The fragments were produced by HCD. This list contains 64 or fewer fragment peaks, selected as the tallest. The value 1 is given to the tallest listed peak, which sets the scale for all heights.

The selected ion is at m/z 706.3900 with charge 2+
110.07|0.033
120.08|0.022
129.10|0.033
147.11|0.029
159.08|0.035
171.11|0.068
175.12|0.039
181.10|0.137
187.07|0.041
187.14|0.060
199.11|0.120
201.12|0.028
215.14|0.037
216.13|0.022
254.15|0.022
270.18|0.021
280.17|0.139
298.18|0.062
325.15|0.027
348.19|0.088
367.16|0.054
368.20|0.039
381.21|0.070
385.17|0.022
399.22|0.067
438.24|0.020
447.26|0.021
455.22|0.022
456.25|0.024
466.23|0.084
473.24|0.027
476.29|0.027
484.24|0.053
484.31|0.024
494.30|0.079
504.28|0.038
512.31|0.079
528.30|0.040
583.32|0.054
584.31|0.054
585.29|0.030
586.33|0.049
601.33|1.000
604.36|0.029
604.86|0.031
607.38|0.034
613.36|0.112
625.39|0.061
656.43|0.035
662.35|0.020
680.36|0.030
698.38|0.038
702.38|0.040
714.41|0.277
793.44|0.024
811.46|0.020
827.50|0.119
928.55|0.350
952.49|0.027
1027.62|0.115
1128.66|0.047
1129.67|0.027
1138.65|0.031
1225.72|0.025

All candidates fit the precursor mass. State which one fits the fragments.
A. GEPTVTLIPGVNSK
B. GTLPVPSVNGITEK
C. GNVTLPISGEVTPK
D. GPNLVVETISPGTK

Option A. Count of matched b and y ions: 18 for A, 2 for B, 1 for C and 1 for D.

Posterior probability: 0.90
Peak labels:
mz,ion
129.10,y(1)-H2O
147.11,y(1)
159.08,a(2)
171.11,int(PT-CO)
181.10,int(PT-H2O)
187.07,b(2)
187.14,int(TL-CO)
199.11,int(PT)
201.12,int(TV)
215.14,int(TL)
216.13,y(2)-H2O
254.15,int(PGV)
280.17,int(PTV-H2O)
298.18,int(PTV)
348.19,y(3)
367.16,b(4)-H2O
368.20,int(PGVN)
385.17,b(4)
399.22,int(PTVT)
447.26,y(4)
455.22,int(PGVNS)
456.25,a(5)
466.23,b(5)-H2O
484.24,b(5)
504.28,y(5)
512.31,int(PTVTL)
583.32,y(6)-H2O
584.31,y(6)-NH3
585.29,b(6)
601.33,y(6)
604.36,y(12)-H2O++
604.86,y(12)-H2O++ 13C
613.36,y(12)++
625.39,int(PTVTLI)
680.36,b(7)-H2O
698.38,b(7)
714.41,y(7)
793.44,b(8)-H2O
811.46,b(8)
827.50,y(8)
928.55,y(9)
1027.62,y(10)
1128.66,y(11)
1225.72,y(12)